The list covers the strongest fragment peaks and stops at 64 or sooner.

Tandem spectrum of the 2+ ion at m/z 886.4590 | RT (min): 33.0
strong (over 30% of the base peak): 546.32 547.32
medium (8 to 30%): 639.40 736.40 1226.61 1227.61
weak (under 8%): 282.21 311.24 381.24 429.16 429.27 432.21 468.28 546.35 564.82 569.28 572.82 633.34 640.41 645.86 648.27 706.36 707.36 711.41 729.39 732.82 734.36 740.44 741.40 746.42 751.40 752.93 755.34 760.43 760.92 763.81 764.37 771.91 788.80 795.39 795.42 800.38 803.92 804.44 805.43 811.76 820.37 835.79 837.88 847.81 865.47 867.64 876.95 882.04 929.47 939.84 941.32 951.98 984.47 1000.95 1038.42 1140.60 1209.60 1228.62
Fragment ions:
b4 429.27
y5 546.32
y6 633.34
b6 639.40
b6 isotope 640.41
b7 740.44
b7 isotope 741.40
y7 746.42
b12-NH3 1209.60
b12 1226.61
b12 isotope 1227.61
Match: NVKSPITGNDLSPPVSF, secure
Precursor mass error: -6.6 ppm | Neutral mass: 1770.903 Da | Order not shown by the fragments: N1-S4, P5-I6, G8-D10, P13-F17

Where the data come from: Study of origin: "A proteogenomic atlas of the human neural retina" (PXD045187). Organism of origin: Homo sapiens. Protease: chymotrypsin. MS/MS acquired on timsTOF Pro 2. Fragment m/z values are accurate only to about 0.5.